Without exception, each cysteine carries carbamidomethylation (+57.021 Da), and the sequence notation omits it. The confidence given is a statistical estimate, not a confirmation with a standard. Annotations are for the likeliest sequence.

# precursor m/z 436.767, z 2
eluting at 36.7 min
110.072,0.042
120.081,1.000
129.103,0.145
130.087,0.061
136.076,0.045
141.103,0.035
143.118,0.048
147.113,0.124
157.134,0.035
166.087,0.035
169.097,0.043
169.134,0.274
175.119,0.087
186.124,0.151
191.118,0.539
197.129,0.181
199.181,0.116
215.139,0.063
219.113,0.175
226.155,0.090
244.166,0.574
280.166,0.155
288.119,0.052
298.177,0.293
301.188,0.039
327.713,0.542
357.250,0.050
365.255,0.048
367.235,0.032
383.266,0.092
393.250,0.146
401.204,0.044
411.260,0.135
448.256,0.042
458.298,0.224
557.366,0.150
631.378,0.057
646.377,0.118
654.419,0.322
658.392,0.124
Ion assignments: y1 +K at 147.113, y2 +P at 244.166, y3 +I at 357.250, y4 +T at 458.298, y5 +V at 557.366, y6 +P at 654.419, y6++ at 327.713, b2 +FA at 219.113, y1-H2O at 129.103, y1-NH3 at 130.087, y2-H2O at 226.155, a2 at 191.118, int. AP-CO at 141.103, int. AP at 169.097, int. PV-CO at 169.134, int. PV at 197.129, int. TI at 215.139, int. PVT-H2O at 280.166, int. PVT at 298.177, int. PVTI at 411.260, F immonium at 120.081
Proposed peptide: FAPVTIPK
Conf.: 99%
Molecular formula: C43H69N9O10 | Theoretical neutral mass: 871.5167 Da | Explained intensity: 79% | Bonds covered: 6 of 7 | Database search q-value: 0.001 | Source protein: Endothelin-converting enzyme 1-like (LOC116299037, A0A6P8I6D8) | Observed mass: 871.519 Da | Order taken from the database: F1-A2

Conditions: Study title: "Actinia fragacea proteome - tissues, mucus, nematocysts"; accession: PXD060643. The sample comes from Actinia fragacea. Sample details: extract: SDT buffer protein extract, trypsin digest. Protease for the digest: trypsin. Which instrument and fragmentation? Q Exactive HF and HCD.